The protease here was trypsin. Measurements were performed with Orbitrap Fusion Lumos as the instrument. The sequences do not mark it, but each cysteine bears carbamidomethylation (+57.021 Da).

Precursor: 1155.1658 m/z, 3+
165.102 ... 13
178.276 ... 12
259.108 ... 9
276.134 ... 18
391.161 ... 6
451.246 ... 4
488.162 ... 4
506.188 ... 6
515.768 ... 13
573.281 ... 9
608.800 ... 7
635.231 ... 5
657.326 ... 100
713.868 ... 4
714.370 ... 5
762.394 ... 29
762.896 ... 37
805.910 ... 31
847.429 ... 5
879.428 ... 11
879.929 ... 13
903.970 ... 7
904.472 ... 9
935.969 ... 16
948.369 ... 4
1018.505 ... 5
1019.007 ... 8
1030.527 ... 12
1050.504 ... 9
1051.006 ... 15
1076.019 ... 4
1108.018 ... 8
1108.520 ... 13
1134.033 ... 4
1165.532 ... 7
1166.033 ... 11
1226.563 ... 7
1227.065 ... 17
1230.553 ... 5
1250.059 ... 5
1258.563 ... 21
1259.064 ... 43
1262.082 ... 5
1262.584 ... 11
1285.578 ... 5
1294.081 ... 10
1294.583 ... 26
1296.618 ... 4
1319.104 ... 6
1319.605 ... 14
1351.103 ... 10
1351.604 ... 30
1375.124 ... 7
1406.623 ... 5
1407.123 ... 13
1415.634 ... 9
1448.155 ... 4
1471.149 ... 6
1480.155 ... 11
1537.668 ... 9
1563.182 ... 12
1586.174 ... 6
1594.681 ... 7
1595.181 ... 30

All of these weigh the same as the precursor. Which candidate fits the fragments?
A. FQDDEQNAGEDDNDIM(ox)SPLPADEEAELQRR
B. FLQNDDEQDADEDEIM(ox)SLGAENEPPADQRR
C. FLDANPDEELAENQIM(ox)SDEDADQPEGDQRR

Best fit: A

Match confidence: near certain, 99%
Fragment ions: y7^2 (451.246), y8 (1030.527), y8^2 (515.768), y9^2 (573.281), y10^2 (608.800), y11^2 (657.326), y12^2 (713.868), y13^2 (762.394), y14^2 (805.910), y15^2 (879.428), y16^2 (935.969), y18^2 (1050.504), y19^2 (1108.018), y20^2 (1165.532), y22^2 (1258.563), y23^2 (1294.081), y24^2 (1351.103), y28^2 (1594.681), b2 (276.134), b3 (391.161), b4 (506.188), b5 (635.231), b8 (948.369), y11-NH3 (1296.618), y15-CH4SO^2 (847.429), y16-CH4SO^2 (903.970), y18-CH4SO^2 (1018.505), y19-CH4SO^2 (1076.019), y22-CH4SO^2 (1226.563), y22-NH3^2 (1250.059), y23-CH4SO^2 (1262.082), y23-NH3^2 (1285.578), y24-CH4SO^2 (1319.104), y25-NH3^2 (1406.623), y26-NH3^2 (1471.149), y28-NH3^2 (1586.174), b2-NH3 (259.108), internal QDDE (488.162), y12^2 M+1 (714.370), y13^2 M+1 (762.896), y15^2 M+1 (879.929), y16-CH4SO^2 M+1 (904.472), y18-CH4SO^2 M+1 (1019.007), y18^2 M+1 (1051.006), y19^2 M+1 (1108.520), y20^2 M+1 (1166.033), y22-CH4SO^2 M+1 (1227.065), y22^2 M+1 (1259.064), y23-CH4SO^2 M+1 (1262.584), y23^2 M+1 (1294.583), y24-CH4SO^2 M+1 (1319.605), y24^2 M+1 (1351.604), y25-NH3^2 M+1 (1407.123)